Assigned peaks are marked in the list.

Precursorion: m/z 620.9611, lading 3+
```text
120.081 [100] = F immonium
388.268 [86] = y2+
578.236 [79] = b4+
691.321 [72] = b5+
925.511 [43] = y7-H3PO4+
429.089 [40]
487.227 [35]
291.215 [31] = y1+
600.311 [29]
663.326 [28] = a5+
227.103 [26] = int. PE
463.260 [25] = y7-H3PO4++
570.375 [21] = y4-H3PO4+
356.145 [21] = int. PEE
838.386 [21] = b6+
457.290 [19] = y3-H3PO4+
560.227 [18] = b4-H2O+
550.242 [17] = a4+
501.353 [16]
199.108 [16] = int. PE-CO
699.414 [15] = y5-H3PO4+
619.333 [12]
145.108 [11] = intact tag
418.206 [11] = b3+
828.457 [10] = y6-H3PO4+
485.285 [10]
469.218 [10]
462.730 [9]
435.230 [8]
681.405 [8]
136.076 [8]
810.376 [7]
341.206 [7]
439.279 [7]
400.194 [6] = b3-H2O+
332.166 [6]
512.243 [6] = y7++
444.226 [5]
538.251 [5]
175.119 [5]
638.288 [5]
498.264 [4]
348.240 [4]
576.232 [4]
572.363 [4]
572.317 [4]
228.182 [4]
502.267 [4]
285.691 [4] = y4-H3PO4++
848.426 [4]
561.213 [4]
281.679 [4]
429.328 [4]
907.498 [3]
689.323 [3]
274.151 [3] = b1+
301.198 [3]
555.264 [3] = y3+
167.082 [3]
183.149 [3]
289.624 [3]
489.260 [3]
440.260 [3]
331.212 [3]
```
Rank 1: (itraq4)-EGSC(cam)IFPEELS(ph)PK(itraq4) (high)
Mods: an iTRAQ 4-plex tag on the N-terminus, carbamidomethylation on C4, phosphorylation on S11 and an iTRAQ 4-plex tag on K13
Elemental formula: C73[13C]6H126N17[15N]2O28PS
Mass error: -0.3 ppm
Explained intensity: 70%
Backbone bonds with an ion: 8 of 12
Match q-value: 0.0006
Order not shown by the fragments: G2-S3, P7-L10

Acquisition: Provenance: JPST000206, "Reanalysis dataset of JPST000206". Organism of origin: Homo sapiens. The protease here was trypsin. MS used: LTQ Orbitrap Velos.